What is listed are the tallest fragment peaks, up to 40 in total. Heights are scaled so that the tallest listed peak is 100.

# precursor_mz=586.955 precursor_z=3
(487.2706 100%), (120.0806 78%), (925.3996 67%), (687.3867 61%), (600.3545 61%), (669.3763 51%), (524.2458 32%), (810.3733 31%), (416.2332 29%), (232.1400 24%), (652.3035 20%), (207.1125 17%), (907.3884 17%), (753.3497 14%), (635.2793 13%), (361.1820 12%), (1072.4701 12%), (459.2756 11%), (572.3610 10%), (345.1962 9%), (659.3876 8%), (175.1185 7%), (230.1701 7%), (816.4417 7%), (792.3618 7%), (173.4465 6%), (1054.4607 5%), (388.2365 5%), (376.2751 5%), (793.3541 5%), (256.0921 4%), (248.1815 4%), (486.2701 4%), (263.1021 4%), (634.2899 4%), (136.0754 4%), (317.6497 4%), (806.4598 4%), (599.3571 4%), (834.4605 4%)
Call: (+229.16)-DAALSFN(+0.98)GTQYEGR
Est. probability: 0.99
Modified residues: a TMT 6/10/11-plex tag on the N-terminus and deamidation on N7
Elemental formula: C73[13C]4H116N19[15N]O27
Calculated monoisotopic mass: 1757.8423 Da
Backbone bonds with an ion: 13 of 13
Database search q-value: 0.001
Precursor neutral mass: 1757.843 Da
Fragment matches:
(487.2706 100%) b3, (120.0806 78%) Imm-F, (925.3996 67%) y8, (687.3867 61%) b5, (600.3545 61%) b4, (669.3763 51%) b5-H2O, (524.2458 32%) y4, (810.3733 31%) y7, (416.2332 29%) b2, (232.1400 24%) y2, (652.3035 20%) y5, (207.1125 17%) none, (907.3884 17%) y8-H2O, (753.3497 14%) y6, (635.2793 13%) y5-NH3, (361.1820 12%) y3, (1072.4701 12%) y9, (459.2756 11%) a3, (572.3610 10%) a4, (345.1962 9%) b1, (659.3876 8%) a5, (175.1185 7%) y1, (230.1701 7%) whole tag, (816.4417 7%) b6-H2O, (792.3618 7%) y7-H2O, (173.4465 6%) none, (1054.4607 5%) y9-H2O, (388.2365 5%) a2, (376.2751 5%) none, (793.3541 5%) y7-NH3, (256.0921 4%) none, (248.1815 4%) none, (486.2701 4%) none, (263.1021 4%) int FN(+0.98), (634.2899 4%) y5-H2O, (136.0754 4%) Imm-Y, (317.6497 4%) y5-H2O^2, (806.4598 4%) a6, (599.3571 4%) none, (834.4605 4%) b6

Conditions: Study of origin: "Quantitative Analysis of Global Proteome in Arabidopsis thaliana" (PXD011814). The sample analysed here came from Arabidopsis thaliana. Recorded for this sample: material: seedling. Proteolysis was carried out with trypsin. Spectra were recorded on Q Exactive using HCD fragmentation.